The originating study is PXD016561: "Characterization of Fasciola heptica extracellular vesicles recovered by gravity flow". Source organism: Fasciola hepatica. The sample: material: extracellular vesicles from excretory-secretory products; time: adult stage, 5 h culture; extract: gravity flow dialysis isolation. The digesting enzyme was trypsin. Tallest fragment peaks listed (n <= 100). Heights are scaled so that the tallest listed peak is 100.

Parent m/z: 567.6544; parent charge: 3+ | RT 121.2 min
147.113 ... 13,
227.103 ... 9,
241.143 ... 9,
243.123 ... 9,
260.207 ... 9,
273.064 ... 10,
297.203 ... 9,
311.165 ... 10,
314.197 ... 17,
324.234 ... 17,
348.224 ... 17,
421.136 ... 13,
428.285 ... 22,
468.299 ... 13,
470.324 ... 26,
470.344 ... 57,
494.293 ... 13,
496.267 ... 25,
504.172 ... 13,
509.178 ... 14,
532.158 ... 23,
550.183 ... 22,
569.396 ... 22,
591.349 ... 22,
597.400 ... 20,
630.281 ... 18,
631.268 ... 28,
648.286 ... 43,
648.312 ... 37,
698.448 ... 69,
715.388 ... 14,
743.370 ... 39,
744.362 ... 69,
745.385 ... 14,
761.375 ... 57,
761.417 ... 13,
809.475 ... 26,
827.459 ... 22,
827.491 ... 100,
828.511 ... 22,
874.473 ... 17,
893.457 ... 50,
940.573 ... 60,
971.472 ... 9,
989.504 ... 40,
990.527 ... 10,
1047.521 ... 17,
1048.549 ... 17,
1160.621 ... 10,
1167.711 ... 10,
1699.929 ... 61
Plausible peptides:
1. QLYENLLEEVPLLK: 99%
Modified residues: none; Calculated mass: 1699.9396 Da; Precursor error: +1.0 ppm; Protein: cAMP-dependent protein kinase type II regulatory subunit (D915_001055, A0A4E0RMW0); Position in protein: 208-221; Precursor neutral mass: 1699.941 Da; Stretches of unproven order: Q1-E4, V10-L13
Fragment matches: [(827.491, "y7"), (698.448, "y6"), (744.362, "b6-NH3"), (940.573, "y8"), (761.375, "b6"), (648.286, "b5"), (743.370, "b6-H2O"), (631.268, "b5-NH3"), (809.475, "y7-H2O"), (569.396, "y5"), (630.281, "b5-H2O"), (874.473, "b7"), (147.113, "y1"), (1167.711, "y10")]